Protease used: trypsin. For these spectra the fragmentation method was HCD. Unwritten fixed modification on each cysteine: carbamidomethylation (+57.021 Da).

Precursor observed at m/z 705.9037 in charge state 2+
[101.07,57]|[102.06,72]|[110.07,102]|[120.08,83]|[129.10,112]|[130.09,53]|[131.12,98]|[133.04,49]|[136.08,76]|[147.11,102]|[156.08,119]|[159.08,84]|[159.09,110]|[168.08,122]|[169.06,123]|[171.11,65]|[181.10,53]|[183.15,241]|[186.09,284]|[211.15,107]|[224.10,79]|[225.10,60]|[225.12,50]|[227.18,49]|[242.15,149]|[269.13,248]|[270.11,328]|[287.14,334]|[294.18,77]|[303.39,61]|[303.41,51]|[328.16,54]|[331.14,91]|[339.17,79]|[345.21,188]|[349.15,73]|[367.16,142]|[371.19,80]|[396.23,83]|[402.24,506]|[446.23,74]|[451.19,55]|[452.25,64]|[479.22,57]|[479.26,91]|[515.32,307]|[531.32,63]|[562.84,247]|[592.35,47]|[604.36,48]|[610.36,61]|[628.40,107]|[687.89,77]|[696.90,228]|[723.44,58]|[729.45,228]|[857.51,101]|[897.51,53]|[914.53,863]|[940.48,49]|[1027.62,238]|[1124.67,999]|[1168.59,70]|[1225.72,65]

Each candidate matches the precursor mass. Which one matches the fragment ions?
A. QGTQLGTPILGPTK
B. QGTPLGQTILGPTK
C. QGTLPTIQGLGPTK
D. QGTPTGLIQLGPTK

Candidate B.

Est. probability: 99%
Ion assignments: y1+ +K 147.11, y3+ +PT 345.21, y4+ +G 402.24, y5+ +L 515.32, y6+ +I 628.40, y7+ +T 729.45, y8+ +Q 857.51, y9+ +G 914.53, y10+ +L 1027.62, y11+ +P 1124.67, y11++ 562.84, y12+ +T 1225.72, b2+ +QG 186.09, b3+ +T 287.14, y1-H2O+ 129.10, y1-NH3+ 130.09, y9-NH3+ 897.51, y12-H2O++ 604.36, b2-H2O+ 168.08, b2-NH3+ 169.06, b3-H2O+ 269.13, b3-NH3+ 270.11, b4-NH3+ 367.16, b5-H2O+ 479.26, a1+ 101.07, precursor-H2O++ 696.90, int. GT 159.08, int. LG 171.11, int. PL-CO 183.15, int. PL 211.15, int. IL 227.18, int. PLGQ 396.23, int. PLGQTI 610.36